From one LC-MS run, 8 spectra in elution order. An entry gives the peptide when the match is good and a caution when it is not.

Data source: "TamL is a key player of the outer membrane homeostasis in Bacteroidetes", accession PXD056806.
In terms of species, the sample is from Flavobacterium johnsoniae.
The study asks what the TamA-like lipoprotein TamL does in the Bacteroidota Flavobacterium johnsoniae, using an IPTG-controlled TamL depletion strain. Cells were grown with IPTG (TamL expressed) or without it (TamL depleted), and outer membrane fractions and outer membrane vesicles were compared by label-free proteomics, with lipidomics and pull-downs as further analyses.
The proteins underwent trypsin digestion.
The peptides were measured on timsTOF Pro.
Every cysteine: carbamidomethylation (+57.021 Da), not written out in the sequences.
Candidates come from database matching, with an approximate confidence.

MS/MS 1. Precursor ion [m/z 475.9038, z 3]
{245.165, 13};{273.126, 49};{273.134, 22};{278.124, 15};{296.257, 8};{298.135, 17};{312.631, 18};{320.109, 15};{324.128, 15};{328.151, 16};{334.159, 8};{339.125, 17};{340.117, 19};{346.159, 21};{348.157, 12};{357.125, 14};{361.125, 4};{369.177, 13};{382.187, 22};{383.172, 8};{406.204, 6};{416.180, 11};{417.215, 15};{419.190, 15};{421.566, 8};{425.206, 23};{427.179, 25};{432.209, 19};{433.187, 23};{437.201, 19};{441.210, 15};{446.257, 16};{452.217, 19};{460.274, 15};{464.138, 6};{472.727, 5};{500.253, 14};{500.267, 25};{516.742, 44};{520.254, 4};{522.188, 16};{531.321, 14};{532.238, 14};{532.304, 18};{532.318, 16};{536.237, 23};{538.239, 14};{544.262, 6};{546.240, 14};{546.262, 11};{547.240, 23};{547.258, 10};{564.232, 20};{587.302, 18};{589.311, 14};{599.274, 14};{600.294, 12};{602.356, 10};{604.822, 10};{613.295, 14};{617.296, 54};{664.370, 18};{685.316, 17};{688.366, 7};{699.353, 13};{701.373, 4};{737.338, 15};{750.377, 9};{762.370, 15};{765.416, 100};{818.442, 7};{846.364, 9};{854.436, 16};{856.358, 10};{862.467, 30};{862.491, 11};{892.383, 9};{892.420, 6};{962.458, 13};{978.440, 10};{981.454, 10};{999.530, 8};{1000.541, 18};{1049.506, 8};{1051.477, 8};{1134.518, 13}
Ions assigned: 427.179 b4, 446.257 y4, 500.267 y9(2+), 546.240 b10-18(2+), 564.232 b5, 664.370 y6, 765.416 y7, 862.467 y8, 999.530 y9
Match: MSHAHPTFAEAVK [highly likely, 90%]

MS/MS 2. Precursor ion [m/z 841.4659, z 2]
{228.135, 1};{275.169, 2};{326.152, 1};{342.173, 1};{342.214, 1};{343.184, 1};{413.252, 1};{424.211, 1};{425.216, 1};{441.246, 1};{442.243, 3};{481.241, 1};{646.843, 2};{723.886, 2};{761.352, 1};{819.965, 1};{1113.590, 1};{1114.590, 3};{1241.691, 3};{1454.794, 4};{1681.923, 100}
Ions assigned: 228.135 b2, 275.169 y3, 342.173 b3, 413.252 a4, 424.211 b4-17, 441.246 b4, 723.886 b14-18(2+), 1113.590 y11, 1241.691 y12, 1454.794 y14, 1681.923 precursor
Match: VQNVKPENAVQTVGAK [highly likely, 90%]

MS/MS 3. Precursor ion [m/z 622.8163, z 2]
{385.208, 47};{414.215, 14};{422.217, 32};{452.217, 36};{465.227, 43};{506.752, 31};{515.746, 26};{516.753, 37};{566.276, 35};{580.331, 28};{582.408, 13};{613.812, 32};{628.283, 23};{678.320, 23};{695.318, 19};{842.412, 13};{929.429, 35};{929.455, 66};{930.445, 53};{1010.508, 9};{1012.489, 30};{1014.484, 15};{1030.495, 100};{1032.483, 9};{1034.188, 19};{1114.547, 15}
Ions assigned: 385.208 b4-18, 452.217 y3, 465.227 y7(2+), 506.752 y8-18(2+), 515.746 y8(2+), 566.276 y9(2+), 580.331 y4, 613.812 precursor-18(2+), 678.320 y5-17, 842.412 y6, 929.455 y7, 1012.489 y8-18, 1030.495 y8
Match: LTTSFDKYNR [almost certain, 99%]

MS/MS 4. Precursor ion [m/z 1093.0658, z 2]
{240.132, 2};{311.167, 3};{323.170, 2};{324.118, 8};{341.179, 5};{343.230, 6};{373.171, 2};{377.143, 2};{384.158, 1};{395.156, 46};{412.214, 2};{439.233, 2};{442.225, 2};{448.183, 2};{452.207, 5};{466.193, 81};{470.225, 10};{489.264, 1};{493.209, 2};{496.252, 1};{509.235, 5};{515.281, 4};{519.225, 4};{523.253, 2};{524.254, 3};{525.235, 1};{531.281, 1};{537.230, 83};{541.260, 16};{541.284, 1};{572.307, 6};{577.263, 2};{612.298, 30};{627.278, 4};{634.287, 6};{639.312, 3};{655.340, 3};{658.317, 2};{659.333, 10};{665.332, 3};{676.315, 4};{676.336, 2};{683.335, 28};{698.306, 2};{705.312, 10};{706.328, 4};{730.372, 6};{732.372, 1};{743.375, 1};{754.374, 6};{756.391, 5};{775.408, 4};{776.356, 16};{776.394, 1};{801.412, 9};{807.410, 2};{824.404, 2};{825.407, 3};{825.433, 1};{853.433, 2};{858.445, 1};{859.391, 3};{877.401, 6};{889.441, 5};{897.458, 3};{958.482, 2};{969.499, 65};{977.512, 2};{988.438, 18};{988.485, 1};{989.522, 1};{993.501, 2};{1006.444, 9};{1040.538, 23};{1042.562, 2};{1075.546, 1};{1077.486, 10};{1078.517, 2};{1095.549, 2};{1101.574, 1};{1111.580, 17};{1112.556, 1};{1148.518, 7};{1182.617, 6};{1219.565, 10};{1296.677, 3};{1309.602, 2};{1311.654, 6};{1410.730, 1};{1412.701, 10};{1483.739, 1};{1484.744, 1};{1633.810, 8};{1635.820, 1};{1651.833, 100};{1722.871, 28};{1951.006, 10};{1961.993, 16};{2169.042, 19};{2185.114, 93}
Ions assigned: 531.281 y5, 577.263 b6, 658.317 b7-18, 659.333 y6, 676.336 b7, 756.391 y7, 775.408 b8, 889.441 b9, 958.482 y9, 1182.617 y11-17, 1296.677 y12, 1311.654 b13-17, 1410.730 y13, 1412.701 b14-17, 1951.006 y19, 2185.114 precursor
Match: YAPSGTVVNPIQTTPQSEAPK [highly likely, 90%]

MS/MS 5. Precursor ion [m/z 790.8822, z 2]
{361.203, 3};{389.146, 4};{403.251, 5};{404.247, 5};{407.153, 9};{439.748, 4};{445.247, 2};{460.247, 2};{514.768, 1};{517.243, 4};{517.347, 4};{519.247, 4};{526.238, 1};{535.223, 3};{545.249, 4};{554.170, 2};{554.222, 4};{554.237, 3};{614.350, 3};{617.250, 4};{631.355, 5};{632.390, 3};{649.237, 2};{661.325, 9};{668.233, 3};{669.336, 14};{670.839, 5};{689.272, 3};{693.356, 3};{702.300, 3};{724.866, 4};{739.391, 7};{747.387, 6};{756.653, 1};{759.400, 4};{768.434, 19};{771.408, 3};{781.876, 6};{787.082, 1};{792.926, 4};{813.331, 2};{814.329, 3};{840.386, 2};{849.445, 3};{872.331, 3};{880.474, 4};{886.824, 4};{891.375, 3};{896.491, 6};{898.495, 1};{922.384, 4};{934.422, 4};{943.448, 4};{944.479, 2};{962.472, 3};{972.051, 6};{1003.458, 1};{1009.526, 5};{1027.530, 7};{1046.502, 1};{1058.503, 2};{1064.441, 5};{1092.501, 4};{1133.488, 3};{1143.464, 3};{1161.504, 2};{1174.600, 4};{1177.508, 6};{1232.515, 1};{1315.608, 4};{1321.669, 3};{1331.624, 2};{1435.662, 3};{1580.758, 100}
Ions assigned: 389.146 b3-18, 404.247 y4, 407.153 b3, 439.748 y8-18(2+), 554.222 b4, 614.350 y6-17, 668.233 b5-17, 669.336 y11(2+), 768.434 y7, 781.876 precursor-18(2+), 813.331 b6, 896.491 y8, 1009.526 y9-18, 1027.530 y9, 1174.600 y10, 1177.508 b9
Match: DQYFMQHNLSLGK [more likely than not, 70%] / DQYFMQHNISLGK [less likely, 25%]

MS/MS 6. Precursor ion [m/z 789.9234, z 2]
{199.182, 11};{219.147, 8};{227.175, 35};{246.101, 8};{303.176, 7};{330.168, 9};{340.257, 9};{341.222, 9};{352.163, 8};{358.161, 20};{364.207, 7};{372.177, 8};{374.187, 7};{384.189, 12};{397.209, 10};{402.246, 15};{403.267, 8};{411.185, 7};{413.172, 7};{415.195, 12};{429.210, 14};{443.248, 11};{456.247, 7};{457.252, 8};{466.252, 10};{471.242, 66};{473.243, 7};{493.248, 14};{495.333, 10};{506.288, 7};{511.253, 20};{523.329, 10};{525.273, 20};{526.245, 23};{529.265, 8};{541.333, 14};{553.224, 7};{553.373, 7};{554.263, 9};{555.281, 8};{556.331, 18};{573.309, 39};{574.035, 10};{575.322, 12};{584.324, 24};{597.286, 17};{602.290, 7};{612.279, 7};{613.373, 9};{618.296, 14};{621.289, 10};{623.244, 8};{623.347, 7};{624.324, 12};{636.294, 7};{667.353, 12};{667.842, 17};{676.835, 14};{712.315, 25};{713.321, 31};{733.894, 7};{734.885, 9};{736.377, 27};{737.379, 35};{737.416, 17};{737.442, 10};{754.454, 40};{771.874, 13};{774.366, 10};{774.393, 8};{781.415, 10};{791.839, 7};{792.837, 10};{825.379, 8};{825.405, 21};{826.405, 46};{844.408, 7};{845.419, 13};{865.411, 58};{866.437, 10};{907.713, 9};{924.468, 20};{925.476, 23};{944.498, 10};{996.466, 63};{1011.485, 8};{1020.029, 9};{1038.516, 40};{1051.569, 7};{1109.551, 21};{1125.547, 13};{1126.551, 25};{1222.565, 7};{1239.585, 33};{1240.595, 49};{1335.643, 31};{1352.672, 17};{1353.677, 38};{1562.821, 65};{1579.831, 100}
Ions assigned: 199.182 a2, 227.175 b2, 340.257 b3, 397.209 y3, 415.195 NSNV internal, 429.210 LNSN internal, 511.253 y9-17(2+), 523.329 b5-18, 526.245 y4, 541.333 b5, 554.263 y10-18(2+), 597.286 y5, 667.842 y12-18(2+), 676.835 y12(2+), 712.315 y6, 737.416 b7-17, 754.454 b7, 781.415 precursor-17(2+), 825.405 y7, 924.468 y8, 925.476 y8 M+1, 1038.516 y9, 1125.547 y10, 1222.565 y11-17, 1239.585 y11, 1240.595 y11 M+1, 1335.643 y12-17, 1352.672 y12
Match: ILLNSNVIDAEYSK [almost certain, 99%]
Likely also present: IIEDIMEYGNVQR [z=2] - 303.176 y2, 402.246 y3, 471.242 b4, 573.309 y5, 736.377 y6, 844.408 b7, 865.411 y7

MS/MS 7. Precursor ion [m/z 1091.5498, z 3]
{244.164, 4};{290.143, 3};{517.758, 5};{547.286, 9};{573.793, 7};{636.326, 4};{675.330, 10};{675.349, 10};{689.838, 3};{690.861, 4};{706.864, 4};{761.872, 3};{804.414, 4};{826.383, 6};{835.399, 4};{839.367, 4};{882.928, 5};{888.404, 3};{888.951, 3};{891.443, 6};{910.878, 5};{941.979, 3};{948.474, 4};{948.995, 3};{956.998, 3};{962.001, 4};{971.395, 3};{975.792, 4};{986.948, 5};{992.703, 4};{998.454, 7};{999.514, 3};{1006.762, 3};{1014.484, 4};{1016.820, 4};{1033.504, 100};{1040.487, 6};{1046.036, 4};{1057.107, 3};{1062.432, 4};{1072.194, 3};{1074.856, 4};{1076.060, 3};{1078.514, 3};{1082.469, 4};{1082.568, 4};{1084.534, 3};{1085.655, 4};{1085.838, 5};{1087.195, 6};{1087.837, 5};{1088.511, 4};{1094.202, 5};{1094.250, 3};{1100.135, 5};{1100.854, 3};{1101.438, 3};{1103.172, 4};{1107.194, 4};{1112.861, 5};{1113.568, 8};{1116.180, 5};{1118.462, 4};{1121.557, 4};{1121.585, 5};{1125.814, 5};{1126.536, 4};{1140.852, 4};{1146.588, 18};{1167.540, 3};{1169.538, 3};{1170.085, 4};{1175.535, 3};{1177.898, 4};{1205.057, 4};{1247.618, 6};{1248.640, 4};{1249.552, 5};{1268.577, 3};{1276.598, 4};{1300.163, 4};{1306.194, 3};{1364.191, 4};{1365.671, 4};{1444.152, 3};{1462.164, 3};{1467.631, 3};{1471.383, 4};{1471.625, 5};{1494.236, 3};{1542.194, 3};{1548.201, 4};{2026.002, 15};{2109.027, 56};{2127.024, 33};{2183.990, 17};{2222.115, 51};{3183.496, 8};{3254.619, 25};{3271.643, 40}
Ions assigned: 290.143 y2, 547.286 y5, 573.793 y10(2+), 675.349 y6, 689.838 y12(2+), 761.872 b14-17(2+), 804.414 y7-18, 826.383 b15-17(2+), 882.928 b16-17(2+), 891.443 b16(2+), 948.474 b9-18, 1033.504 y9, 1146.588 y10, 1247.618 y11, 2026.002 b18, 2109.027 b19-18, 2127.024 b19, 2222.115 b20-18
Match: ISLSATHQQNTQTEEILMTLPNFQGSIDR [highly likely, 90%]

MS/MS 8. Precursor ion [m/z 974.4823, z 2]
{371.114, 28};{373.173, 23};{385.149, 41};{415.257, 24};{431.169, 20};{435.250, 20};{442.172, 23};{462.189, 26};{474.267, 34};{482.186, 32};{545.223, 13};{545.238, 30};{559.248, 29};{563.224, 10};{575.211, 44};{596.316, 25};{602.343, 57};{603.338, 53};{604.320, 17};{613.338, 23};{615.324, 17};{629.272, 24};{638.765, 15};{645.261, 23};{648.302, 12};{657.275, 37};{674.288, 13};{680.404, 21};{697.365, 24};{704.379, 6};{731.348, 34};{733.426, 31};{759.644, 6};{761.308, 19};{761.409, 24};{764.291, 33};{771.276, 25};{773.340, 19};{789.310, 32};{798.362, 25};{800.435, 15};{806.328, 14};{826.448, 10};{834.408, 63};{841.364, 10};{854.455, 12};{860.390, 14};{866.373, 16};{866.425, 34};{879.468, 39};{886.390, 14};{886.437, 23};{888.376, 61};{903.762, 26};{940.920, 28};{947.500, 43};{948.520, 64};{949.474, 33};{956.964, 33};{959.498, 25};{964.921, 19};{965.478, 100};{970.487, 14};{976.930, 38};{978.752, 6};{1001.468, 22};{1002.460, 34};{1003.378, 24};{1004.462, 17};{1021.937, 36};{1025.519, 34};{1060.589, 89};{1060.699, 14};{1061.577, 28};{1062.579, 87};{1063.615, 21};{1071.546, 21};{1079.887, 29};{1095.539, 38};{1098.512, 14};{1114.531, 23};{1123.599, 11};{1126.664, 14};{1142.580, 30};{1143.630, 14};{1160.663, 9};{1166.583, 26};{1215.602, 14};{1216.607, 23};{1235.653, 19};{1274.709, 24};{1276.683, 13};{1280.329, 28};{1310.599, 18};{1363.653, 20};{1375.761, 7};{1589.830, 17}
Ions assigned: 442.172 b4-18, 575.211 b5, 602.343 y6, 674.288 b6, 761.308 a7, 789.310 b7, 834.408 y8, 879.468 y16-18(2+), 888.376 b8, 947.500 y9, 965.478 precursor-18(2+), 1001.468 b9, 1060.589 y10, 1114.531 b10, 1215.602 b11, 1274.709 y12, 1589.830 y15
Match: DGWTDVDVIITMPAVMGK [almost certain, 99%]